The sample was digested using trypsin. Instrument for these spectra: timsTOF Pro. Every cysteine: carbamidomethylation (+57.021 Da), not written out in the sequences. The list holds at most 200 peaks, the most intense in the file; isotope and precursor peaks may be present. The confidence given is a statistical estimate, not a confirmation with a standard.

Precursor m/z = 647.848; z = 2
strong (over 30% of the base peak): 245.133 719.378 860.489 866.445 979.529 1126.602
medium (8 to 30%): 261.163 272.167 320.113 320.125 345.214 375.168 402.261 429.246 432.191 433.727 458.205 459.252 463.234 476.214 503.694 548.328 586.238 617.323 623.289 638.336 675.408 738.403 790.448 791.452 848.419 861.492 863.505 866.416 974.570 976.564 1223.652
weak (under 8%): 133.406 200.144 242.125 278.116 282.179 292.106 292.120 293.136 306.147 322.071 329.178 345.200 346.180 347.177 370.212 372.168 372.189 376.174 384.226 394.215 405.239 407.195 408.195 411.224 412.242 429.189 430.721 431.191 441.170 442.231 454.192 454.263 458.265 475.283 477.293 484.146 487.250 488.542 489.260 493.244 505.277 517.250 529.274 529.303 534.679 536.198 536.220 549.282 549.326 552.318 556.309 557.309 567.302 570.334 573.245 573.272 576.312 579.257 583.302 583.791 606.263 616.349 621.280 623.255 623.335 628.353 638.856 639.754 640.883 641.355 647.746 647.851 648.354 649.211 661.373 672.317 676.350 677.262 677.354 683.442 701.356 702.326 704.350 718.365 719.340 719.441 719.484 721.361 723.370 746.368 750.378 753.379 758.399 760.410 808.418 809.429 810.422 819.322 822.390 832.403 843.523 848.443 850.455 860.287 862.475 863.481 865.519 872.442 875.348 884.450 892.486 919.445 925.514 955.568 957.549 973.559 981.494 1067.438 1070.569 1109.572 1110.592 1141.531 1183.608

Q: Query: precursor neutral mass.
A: 1293.681 Da, the result of (m/z minus 1.00728) times 2.

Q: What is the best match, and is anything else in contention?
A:
- APFLFPYNTPK - secure, 99%

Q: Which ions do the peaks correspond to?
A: 345.214 -> y3; 375.168 -> int PYN; 376.174 -> int PYN 13C; 408.195 -> int FPY; 429.246 -> b4; 433.727 -> y7++; 442.231 -> y4-NH3; 459.252 -> y4; 476.214 -> int PYNT; 548.328 -> a5; 549.326 -> a5 13C; 573.272 -> int PYNTP; 576.312 -> b5; 647.851 -> prec++; 648.354 -> prec++ 13C; 701.356 -> y6-H2O; 719.378 -> y6; 848.443 -> y7-H2O; 866.445 -> y7; 979.529 -> y8; 1109.572 -> y9-NH3; 1126.602 -> y9; 1223.652 -> y10

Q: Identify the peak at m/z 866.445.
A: The annotation at m/z 866.445 is y7, which stands for the last 7 residues (FPYNTPK), charge 1+.

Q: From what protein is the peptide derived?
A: asparagine synthase (glutamine-hydrolyzing) (PBANKA_0407600, A0A509AD56), residues 500 to 510.

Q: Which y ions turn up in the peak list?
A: y3, y4, y6, y7, y8, y9 and y10.